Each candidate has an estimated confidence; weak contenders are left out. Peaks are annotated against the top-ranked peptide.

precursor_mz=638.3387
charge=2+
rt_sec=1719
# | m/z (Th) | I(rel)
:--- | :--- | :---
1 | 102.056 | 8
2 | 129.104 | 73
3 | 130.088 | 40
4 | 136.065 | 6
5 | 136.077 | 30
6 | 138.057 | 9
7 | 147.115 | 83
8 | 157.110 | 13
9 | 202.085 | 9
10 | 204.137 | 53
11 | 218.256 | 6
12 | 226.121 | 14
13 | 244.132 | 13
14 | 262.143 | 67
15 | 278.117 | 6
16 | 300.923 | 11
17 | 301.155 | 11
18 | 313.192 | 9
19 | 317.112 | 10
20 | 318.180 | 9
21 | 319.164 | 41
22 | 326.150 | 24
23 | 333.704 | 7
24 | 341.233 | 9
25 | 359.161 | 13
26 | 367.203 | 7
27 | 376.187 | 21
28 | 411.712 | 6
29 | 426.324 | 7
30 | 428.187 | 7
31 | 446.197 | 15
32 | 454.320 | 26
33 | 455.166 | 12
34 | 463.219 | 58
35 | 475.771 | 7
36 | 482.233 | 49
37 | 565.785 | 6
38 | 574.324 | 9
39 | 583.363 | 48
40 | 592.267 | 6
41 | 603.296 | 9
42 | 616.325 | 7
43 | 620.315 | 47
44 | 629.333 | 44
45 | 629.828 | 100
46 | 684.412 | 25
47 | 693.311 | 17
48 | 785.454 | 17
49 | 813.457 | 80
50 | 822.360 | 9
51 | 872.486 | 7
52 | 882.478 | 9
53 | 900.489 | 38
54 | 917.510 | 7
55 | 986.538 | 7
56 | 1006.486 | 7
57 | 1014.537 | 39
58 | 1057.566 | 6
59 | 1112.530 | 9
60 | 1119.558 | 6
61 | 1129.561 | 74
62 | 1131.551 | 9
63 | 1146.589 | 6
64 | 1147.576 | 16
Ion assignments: y1 +K 147.115, y2 +D 262.143, y3 +N 376.187, y4 +S 463.219, y5 +E 592.267, y6 +T 693.311, y7 +E 822.360, y9 +AI 1006.486, y10 +I 1119.558, b3 +RIA 341.233, b4 +I 454.320, b5 +E 583.363, b6 +T 684.412, b7 +E 813.457, b8 +S 900.489, b9 +N 1014.537, b10 +D 1129.561, y1-H2O 129.104, y1-NH3 130.088, y2-H2O 244.132, y3-NH3 359.161, y4-NH3 446.197, b6-H2O^2 333.704, b8-H2O 882.478, b10-NH3 1112.530, a4 426.324, a9 986.538, p-H2O^2 629.333, p-NH3^2 629.828, int SN 202.085, int SND 317.112, imm. E 102.056
Rank 1: RIAIETESNDK, probability 99%
Modified residues: none
Formula: C52H90N16O21
Theoretical neutral mass: 1274.6466 Da
Cleavages seen: 10 of 10
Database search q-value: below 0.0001
From protein: Response regulator transcription factor (KII88_01645, A0AB35FXG9)
Protein's organism: Leuconostoc gelidum
Observed mass: 1274.663 Da

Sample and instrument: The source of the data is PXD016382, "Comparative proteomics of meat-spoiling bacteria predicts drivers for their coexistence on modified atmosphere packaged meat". Experimental condition: material: bacterial cells; medium: meat simulation medium; time: exponential growth phase. The proteins underwent trypsin digestion. Peptides were fragmented with HCD and the spectra were recorded on Q Exactive HF-X.